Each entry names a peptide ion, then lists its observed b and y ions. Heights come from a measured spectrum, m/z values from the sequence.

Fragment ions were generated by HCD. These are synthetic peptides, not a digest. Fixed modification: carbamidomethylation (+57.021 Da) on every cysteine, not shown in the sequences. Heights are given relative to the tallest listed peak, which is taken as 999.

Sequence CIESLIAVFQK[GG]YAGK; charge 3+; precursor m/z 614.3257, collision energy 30
147.113	150	y1
204.134	250	y2
274.122	290	b2
275.171	220	y3
403.165	150	b3
438.235	280	y4
478.253	310	y7++
490.197	120	b4
527.788	90	y8++
563.306	120	y9++
603.281	230	b5
619.848	80	y10++
680.373	440	y5
716.365	260	b6
784.428	140	y13++
787.402	350	b7
808.431	420	y6
886.470	120	b8
955.500	999	y7
1054.568	310	y8
1125.605	310	y9

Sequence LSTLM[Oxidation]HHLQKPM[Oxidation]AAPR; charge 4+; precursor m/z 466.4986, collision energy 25
201.123	100	b2
329.671	30	y6++
434.568	20	y11+++
434.904	30	b11+++
457.747	160	y8++
483.580	60	y12+++
483.916	50	b12+++
514.289	30	y9++
521.275	120	y13+++
554.957	709	y14+++
582.819	40	y10++
583.968	999	y15+++
651.348	30	y11++
658.334	10	y6
725.371	10	b12++

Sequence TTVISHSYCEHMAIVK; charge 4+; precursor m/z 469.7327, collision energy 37
147.113	999	y1
203.103	350	b2
246.181	549	y2
320.177	120	b6++
349.705	80	y6++
359.265	110	y3
430.302	240	y4
458.881	130	y11+++
487.892	160	y12+++
494.241	120	y8++
525.587	80	y13+++
561.343	240	y5
575.773	60	y9++
619.289	170	y10++
658.290	270	b11++
687.818	150	y11++
698.402	150	y6
731.334	130	y12++
787.876	50	y13++
827.444	120	y7
987.475	140	y8
1150.538	130	y9
1237.570	210	y10

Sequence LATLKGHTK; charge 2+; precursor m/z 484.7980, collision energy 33
147.113	999	y1
185.128	505	b2
248.160	279	y2
285.672	64	y5++
286.176	279	b3
385.219	118	y3
392.737	462	y7++
428.256	537	y8++
442.241	419	y4
570.336	601	y5
683.420	290	y6
784.468	730	y7
822.483	75	b8
855.505	365	y8

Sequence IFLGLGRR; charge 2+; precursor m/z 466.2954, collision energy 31
175.119	629	y1
251.166	20	y4++
261.160	889	b2
279.677	100	y5++
331.220	20	y2
336.219	480	y6++
374.244	50	b3
388.242	140	y3
409.753	999	y7++
431.265	80	b4
501.326	90	y4
558.347	599	y5
671.431	699	y6
757.472	200	b7

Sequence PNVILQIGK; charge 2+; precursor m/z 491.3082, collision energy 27
147.113	90	y1
204.134	250	y2
212.103	999	b2
311.171	649	b3
317.218	230	y3
424.255	170	b4
445.277	200	y4
537.340	90	b5
558.361	739	y5
665.398	120	b6
671.445	879	y6
770.513	789	y7
778.482	40	b7
884.556	699	y8

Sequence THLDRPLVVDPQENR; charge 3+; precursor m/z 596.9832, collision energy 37
175.119	50	y1
239.114	330	b2
289.162	120	y2
312.167	20	b5++
322.162	100	y5++
352.198	40	b3
360.693	20	b6++
417.235	100	b7++
418.204	30	y3
466.769	60	b8++
546.263	50	y4
573.817	40	b10++
623.326	20	b5
643.316	999	y5
661.862	80	y11++
719.376	80	y12++
720.379	20	b6
758.343	70	y6
775.918	290	y13++
833.463	40	b7
857.411	50	y7
932.531	40	b8
956.480	20	y8
1146.627	30	b10
1166.616	40	y10

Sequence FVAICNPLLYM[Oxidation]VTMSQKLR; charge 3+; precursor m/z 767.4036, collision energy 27
175.119	40	y1
247.144	420	b2
288.203	30	y2
318.181	310	b3
416.298	20	y3
431.265	30	b4
544.357	30	y4
631.389	50	y5
636.826	40	y10++
705.339	30	b6
749.910	30	y12++
762.429	50	y6
798.436	519	y13++
855.458	230	y14++
863.477	120	y7
935.473	689	y15++
962.545	90	y8
992.015	330	y16++
1027.533	999	y17++
1028.560	50	b9
1077.068	30	y18++
1109.581	70	y9
1272.644	200	y10
1385.728	70	y11
1595.865	80	y13

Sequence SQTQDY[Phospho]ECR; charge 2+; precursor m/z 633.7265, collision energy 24
175.119	60	y1
216.098	819	b2
317.146	230	b3
335.150	80	y2
445.204	20	b4
464.192	70	y3
475.657	60	y6++
526.181	699	y7++
560.231	50	b5
590.210	60	y8++
707.222	150	y4
822.249	450	y5
932.303	70	b7
950.307	160	y6
1051.355	999	y7

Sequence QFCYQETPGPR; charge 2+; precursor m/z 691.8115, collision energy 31
175.119	250	y1
272.172	40	y2
276.134	220	b2
329.193	120	y3
426.246	999	y4
436.165	170	b3
474.233	30	y8++
527.294	619	y5
554.248	40	y9++
599.228	30	b4
656.336	689	y6
784.395	859	y7
947.458	829	y8
1107.489	969	y9
1254.557	100	y10